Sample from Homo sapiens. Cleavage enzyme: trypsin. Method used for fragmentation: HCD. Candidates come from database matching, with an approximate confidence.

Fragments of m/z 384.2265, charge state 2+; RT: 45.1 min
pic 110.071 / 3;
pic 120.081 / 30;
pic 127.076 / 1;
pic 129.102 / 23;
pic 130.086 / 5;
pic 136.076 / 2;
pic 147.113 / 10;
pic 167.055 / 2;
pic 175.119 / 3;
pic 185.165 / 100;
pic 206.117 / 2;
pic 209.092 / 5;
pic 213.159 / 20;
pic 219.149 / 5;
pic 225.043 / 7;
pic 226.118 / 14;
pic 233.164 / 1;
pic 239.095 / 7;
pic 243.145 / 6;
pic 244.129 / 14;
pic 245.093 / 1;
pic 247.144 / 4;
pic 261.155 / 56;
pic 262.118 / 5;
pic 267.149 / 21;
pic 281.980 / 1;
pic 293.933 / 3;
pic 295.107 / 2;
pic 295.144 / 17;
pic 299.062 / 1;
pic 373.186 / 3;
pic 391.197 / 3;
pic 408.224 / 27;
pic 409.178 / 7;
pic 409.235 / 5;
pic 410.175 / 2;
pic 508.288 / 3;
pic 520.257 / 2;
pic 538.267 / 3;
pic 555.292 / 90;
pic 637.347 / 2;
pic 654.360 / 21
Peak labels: a2 (185.165); y4 (555.292); y2 (261.155); Imm-F (120.081); y3 (408.224); y1-H2O (129.102); internal-FF-CO (267.149); y5 (654.360); b2 (213.159); internal-FF (295.144); y2-NH3 (244.129); y1 (147.113); y2-H2O (243.145); internal-VF-CO (219.149); y1-NH3 (130.086); internal-FN (262.118); internal-VF (247.144); y3-NH3 (391.197); y4-NH3 (538.267)
Interpretation: LVFFNK
Confidence: high, 99%
Modified residues: none | Theoretical neutral mass: 766.4378 Da | Error: +0.9 ppm | Matched intensity: 85% | Organism: Homo sapiens | Measured neutral mass: 766.438 Da | Order not fixed by the main ion series: none